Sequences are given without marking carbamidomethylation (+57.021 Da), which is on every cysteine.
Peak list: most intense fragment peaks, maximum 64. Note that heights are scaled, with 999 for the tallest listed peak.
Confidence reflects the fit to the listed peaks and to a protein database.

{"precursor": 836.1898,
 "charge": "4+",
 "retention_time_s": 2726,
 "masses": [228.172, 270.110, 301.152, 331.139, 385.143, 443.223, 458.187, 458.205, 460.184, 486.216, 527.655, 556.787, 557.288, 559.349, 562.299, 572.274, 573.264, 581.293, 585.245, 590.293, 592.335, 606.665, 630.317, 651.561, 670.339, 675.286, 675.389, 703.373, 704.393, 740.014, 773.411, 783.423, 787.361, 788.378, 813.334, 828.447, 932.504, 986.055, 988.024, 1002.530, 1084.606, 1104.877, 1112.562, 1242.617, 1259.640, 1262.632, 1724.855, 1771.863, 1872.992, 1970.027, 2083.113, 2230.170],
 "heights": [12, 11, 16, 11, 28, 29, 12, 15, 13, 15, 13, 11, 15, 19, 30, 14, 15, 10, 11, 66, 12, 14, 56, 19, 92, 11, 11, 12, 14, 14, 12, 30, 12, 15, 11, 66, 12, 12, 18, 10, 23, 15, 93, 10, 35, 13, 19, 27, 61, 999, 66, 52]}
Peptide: AEGAELVLGSGQFIPGFEDQLVGAKPGDDVVVK [0.90]
Chemical formula: C150H237N37O49; Precursor error: +3.3 ppm; Intensity explained: 72%; Protein match: Trigger factor (tig, B8GX17); Protein positions: 190-222; Taxon: Caulobacter vibrioides; Order taken from the database: A1-E5, L6-V7, G9-Q12, G16-L21, G23-K25, P26-D28, D29-K33
Fragment assignments: 228.172 is y2-H2O, 270.110 is internal PGD, 458.187 is b5, 559.349 is y5, 592.335 is y12^2, 670.339 is b7, 704.393 is y14-NH3^2, 783.423 is b8, 828.447 is y8, 1084.606 is y11, 1112.562 is b12, 1242.617 is b13-NH3, 1259.640 is b13, 1872.992 is y18, 1970.027 is y19, 2083.113 is y20, 2230.170 is y21

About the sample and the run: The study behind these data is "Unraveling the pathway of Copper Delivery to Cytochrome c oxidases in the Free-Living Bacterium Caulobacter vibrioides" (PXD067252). The sample comes from Caulobacter vibrioides NA1000. The sample: strain: NA1000; material: whole cells. Proteolysis was carried out with trypsin. Data were collected on timsTOF Pro.